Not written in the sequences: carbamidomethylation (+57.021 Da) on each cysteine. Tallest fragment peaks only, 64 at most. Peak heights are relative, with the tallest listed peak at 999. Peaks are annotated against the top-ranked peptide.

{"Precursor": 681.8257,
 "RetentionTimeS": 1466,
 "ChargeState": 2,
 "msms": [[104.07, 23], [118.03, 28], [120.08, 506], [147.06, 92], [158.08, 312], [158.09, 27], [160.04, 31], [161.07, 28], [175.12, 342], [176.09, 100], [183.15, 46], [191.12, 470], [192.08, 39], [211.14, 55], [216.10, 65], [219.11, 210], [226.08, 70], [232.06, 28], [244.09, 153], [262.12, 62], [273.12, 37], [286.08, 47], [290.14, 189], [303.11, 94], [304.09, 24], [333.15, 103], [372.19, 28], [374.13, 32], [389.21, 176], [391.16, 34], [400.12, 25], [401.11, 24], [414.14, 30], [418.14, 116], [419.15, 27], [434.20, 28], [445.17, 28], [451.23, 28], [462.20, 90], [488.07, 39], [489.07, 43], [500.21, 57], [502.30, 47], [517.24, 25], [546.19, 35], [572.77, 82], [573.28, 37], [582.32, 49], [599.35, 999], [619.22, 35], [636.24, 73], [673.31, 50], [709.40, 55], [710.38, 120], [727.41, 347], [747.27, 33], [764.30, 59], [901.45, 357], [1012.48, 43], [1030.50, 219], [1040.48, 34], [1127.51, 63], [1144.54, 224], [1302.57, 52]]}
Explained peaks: no assignments
Proposed peptides: none found
Observed mass: 1361.637 Da

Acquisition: Experimental condition: method: data-dependent acquisition. Proteins were cut into peptides with trypsin. For these spectra the fragmentation method was HCD.